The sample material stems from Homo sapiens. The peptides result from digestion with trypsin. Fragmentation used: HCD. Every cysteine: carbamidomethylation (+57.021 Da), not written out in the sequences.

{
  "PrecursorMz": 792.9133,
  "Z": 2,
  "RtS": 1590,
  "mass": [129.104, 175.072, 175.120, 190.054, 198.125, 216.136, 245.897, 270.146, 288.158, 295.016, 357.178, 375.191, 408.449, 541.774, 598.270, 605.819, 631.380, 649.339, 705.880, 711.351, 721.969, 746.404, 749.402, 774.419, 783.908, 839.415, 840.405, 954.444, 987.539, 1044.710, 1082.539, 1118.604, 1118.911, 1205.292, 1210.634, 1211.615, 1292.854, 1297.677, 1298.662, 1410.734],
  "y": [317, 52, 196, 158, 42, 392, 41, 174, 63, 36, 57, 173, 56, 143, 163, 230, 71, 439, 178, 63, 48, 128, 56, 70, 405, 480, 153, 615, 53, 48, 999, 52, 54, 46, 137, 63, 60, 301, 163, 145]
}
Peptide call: SSISKKDQIMYER
Certainty: 99%
Elemental formula: C67H113N19O23S
Bonds covered: 11 of 12
Protein: Nuclear valosin-containing protein-like (NVL, O15381)
Residues: 837-849
Matched peaks: 175.120 is y1 +R | 598.270 is y4 +MYE | 711.351 is y5 +I | 839.415 is y6 +Q | 954.444 is y7 +D | 1082.539 is y8 +K | 541.774 is y8 2+ | 1210.634 is y9 +K | 605.819 is y9 2+ | 1297.677 is y10 +S | 649.339 is y10 2+ | 1410.734 is y11 +I | 705.880 is y11 2+ | 749.402 is y12 2+ +S | 175.072 is b2 +SS | 288.158 is b3 +I | 375.191 is b4 +S | 631.380 is b6 +KK | 746.404 is b7 +D | 1118.604 is b10 +QIM | 270.146 is b3-H2O | 357.178 is b4-H2O | 783.908 is precursor-H2O 2+ | 198.125 is internal-SK-H2O | 216.136 is internal-SK